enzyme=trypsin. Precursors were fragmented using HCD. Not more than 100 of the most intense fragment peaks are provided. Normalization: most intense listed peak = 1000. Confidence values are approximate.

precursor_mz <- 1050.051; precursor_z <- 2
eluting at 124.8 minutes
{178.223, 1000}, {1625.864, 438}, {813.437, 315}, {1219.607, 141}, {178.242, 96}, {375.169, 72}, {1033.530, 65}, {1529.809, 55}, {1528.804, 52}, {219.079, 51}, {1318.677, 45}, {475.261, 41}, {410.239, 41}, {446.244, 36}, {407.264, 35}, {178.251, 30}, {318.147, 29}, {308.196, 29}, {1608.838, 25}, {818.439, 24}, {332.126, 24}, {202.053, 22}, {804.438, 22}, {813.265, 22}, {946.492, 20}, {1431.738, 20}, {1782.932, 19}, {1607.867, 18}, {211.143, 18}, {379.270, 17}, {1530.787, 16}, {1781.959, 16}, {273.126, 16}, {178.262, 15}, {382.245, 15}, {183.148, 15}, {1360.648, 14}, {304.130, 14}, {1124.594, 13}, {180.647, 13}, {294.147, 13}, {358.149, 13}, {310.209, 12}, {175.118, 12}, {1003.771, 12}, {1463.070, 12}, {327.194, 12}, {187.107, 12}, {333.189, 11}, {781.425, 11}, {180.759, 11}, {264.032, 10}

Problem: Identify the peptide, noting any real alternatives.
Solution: AM[+15.9949]VGVPPLVWSQTLEAAASR
Match confidence: almost certain, 99%

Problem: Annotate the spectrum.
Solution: 175.118: y1 | 183.148: int. PL-CO | 211.143: int. PL | 219.079: b2 | 304.130: int. M[+15.9949]VG | 308.196: int. PPL | 310.209: int. PLV | 318.147: b3 | 333.189: y3 | 375.169: b4 | 407.264: int. VPPL | 410.239: b5-CH4SO | 475.261: y5 | 781.425: b8 | 804.438: y15-H2O++ | 813.437: y15++ | 818.439: y8 | 946.492: y9 | 1033.530: y10 | 1219.607: y11 | 1318.677: y12 | 1431.738: y13 | 1528.804: y14 | 1529.809: y14 13C | 1607.867: y15-H2O | 1608.838: y15-NH3 | 1625.864: y15 | 1781.959: y17

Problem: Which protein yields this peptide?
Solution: (thale cress) hypothetical protein (At5g66590, A0A5S9YHU9), residues 58 to 77; it is shared, with other genes numbering 2.